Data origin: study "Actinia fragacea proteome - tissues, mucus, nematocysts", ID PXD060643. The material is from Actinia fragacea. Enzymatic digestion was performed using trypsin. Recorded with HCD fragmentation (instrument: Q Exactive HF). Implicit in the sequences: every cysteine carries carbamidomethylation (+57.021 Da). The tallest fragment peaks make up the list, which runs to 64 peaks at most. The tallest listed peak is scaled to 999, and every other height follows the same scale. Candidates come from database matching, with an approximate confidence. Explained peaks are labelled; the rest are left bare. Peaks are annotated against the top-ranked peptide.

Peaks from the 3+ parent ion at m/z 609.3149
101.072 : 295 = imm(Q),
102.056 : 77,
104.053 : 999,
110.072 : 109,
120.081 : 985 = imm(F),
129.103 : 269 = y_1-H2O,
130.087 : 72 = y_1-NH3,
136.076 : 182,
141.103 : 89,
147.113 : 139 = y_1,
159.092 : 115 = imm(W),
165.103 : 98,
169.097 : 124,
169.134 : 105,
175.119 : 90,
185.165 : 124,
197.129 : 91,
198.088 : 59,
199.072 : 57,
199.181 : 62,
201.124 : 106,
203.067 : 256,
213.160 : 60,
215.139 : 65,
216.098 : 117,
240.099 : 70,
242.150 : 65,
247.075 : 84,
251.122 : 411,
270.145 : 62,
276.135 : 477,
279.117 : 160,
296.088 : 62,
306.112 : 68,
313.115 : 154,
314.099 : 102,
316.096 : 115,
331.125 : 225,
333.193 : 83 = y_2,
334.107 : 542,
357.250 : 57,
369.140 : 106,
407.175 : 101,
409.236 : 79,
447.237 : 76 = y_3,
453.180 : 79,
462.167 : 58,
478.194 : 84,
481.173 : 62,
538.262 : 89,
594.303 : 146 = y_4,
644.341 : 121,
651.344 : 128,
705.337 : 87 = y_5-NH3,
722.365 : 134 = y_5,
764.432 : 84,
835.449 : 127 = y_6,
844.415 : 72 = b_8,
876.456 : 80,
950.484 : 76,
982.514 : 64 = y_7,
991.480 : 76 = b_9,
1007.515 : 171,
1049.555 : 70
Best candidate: TKLNDNSAFLQFNWK
Conf.: high, 98%
Other possibilities: none in contention
Modifications: none | Molecular formula: C84H124N22O24 | Theoretical neutral mass: 1824.9159 Da | Matched intensity: 28% | Bonds covered: 7 of 14 | Neutral mass: 1824.923 Da | Residues whose order the peaks leave open: T1-A8